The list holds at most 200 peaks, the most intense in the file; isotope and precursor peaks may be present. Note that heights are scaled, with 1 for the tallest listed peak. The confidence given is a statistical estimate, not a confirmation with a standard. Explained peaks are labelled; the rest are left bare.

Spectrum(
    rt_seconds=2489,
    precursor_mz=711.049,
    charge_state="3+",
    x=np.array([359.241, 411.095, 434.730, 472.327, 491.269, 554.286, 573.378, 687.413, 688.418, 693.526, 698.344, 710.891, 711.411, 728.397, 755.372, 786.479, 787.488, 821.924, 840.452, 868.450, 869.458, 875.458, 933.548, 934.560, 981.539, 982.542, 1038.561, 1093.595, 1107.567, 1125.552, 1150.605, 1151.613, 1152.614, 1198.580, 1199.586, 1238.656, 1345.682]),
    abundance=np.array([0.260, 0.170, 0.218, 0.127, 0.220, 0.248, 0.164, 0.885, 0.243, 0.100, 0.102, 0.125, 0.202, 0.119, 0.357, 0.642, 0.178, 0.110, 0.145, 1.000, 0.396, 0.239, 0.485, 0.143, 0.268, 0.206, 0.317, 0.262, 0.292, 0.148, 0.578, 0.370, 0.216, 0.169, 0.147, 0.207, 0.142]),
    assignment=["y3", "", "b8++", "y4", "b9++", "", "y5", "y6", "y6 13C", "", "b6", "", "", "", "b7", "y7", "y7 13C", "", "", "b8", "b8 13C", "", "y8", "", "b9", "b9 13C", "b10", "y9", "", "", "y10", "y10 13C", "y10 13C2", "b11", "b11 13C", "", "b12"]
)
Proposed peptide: SRPEVEGLLGC[Carbamidomethyl]FVNTLALR (confidence 0.99)
Mods: carbamidomethylation on C11
Elemental formula: C93H155N27O28S
Cleavages seen: 11 of 18
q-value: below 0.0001
Precursor neutral mass: 2130.125 Da

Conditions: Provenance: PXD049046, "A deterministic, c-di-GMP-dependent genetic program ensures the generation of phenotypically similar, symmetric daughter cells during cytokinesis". Material from Myxococcus xanthus was analysed. Conditions of this sample: material: cells; treatment: biotin 100 µM and cephalexin 35 µg/ml; time: 4 h; medium: 1% CTT liquid medium; extract: streptavidin enrichment of biotinylated proteins, on-bead tryptic digest. The proteins had been digested by trypsin. The mass spectrometer used was Orbitrap Exploris 480, with HCD as the fragmentation method.